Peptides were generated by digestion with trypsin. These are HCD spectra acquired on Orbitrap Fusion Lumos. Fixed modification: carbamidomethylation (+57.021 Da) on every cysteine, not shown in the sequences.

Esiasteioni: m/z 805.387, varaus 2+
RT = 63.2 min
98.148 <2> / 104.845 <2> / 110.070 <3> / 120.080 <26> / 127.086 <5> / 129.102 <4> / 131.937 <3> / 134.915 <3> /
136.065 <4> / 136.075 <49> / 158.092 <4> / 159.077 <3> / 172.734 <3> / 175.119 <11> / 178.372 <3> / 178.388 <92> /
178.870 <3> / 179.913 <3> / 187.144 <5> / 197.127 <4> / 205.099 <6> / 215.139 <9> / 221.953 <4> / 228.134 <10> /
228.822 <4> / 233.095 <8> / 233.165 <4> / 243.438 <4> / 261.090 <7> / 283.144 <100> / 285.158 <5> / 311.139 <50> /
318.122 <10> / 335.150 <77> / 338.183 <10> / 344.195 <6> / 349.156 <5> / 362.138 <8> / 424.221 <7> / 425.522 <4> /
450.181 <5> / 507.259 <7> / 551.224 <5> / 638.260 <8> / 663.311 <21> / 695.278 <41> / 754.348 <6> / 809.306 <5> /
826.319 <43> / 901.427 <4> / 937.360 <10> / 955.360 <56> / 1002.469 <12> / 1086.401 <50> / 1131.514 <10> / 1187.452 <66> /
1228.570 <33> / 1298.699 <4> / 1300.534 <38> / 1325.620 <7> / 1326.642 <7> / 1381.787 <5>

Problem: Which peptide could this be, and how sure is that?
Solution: LGNPPETFTWEYR, secure

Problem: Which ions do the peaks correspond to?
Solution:
  175.119 y1
  338.183 y2
  754.348 y5
  901.427 y6
  1002.469 y7
  1131.514 y8
  1228.570 y9
  1325.620 y10
  663.311 y10 2+
  285.158 b3
  158.092 y1-NH3
  120.080 imm. F
  136.075 imm. Y

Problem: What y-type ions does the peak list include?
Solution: y1, y2, y5, y6, y7, y8, y9 and y10.